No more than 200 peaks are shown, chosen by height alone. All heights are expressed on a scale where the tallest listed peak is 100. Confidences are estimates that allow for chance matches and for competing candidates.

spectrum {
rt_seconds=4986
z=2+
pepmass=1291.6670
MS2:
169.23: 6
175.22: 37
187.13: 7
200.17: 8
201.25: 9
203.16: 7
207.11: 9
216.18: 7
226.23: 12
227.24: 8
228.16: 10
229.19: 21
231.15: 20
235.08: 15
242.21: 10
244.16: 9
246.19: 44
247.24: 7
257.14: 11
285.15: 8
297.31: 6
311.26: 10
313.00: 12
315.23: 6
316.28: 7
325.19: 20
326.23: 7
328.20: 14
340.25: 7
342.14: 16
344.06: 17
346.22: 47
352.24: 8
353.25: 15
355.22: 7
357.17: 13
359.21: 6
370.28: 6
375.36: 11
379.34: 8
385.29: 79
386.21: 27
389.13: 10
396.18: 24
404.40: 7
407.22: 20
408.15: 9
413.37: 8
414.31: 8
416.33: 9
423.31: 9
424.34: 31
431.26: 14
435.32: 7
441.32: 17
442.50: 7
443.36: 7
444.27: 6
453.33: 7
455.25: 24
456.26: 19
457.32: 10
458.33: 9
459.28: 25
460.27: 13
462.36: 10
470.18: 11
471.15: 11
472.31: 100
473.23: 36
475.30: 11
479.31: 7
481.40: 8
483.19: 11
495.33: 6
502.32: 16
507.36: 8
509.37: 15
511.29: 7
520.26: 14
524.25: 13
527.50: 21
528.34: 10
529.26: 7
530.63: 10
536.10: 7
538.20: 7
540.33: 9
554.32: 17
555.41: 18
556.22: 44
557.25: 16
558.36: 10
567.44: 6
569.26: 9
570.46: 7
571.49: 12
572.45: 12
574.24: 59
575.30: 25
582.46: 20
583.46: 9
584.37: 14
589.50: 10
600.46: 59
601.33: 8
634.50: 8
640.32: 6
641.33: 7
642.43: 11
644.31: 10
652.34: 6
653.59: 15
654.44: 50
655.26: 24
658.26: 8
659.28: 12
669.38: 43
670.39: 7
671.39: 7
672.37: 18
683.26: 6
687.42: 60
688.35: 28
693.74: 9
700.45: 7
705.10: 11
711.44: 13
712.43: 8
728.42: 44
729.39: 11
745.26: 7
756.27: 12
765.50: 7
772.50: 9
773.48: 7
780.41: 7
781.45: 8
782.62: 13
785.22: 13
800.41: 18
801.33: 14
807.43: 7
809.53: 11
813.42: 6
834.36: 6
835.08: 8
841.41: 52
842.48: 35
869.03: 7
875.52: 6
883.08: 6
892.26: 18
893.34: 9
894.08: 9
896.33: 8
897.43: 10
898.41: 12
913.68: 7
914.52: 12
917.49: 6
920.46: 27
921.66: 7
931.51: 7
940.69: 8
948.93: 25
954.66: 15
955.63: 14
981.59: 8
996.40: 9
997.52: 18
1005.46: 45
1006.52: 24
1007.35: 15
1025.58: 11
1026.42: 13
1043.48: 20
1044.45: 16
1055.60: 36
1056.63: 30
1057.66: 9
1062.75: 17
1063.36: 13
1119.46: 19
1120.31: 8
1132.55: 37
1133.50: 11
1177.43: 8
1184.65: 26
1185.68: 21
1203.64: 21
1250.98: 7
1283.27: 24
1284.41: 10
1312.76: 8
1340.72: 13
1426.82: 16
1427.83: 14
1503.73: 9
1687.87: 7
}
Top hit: TEDIDLINEINKETILQQPEAR, very high
Mods: none
Elemental formula: C110H184N30O41
Calculated monoisotopic mass: 2581.3235 Da
Precursor error: -1.6 ppm
Matched intensity: 42%
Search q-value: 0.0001
Observed mass: 2581.319 Da
Matched peaks: 472.31: y4 | 687.42: b6 | 574.24: b5 | 600.46: y5 | 841.41: y7 | 346.22: b3 | 1005.46: y17++ | 556.22: b5-H2O | 246.19: y2 | 728.42: y6 | 669.38: b6-H2O | 175.22: y1 | 473.23: y4 isotope | 1055.60: y9 | 842.48: y7 isotope | 1056.63: y9 isotope | 688.35: b6 isotope | 1184.65: y10 | 575.30: b5 isotope | 459.28: b4 | 455.25: y4-NH3 | 1185.68: y10 isotope | 229.19: y2-NH3 | 231.15: b2 | 1043.48: b9 | 892.26: y15++ | 800.41: b7 | 441.32: b4-H2O | 1062.75: y18++ | 557.25: b5-H2O isotope | 1044.45: b9 isotope | 1426.82: y12 | 954.66: y8 | 431.26: a4 | 328.20: b3-H2O | 1427.83: y12 isotope | 711.44: y6-NH3 | 1026.42: b9-NH3 | 914.52: b8 | 375.36: y3 | 1025.58: b9-H2O | 729.39: y6 isotope | 897.43: b8-NH3 | 228.16: y2-H2O | 772.50: a7 | 835.08: y14++ | 1312.76: y11 | 601.33: y5 isotope | 203.16: a2

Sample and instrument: Source organism: Salmonella phage SPN3US. Sample details: material: cells; medium: M9CA medium with glucose. Enzyme: trypsin. The experiment used Orbitrap Fusion Lumos as its mass spectrometer. Fragment tolerance: 0.5 m/z.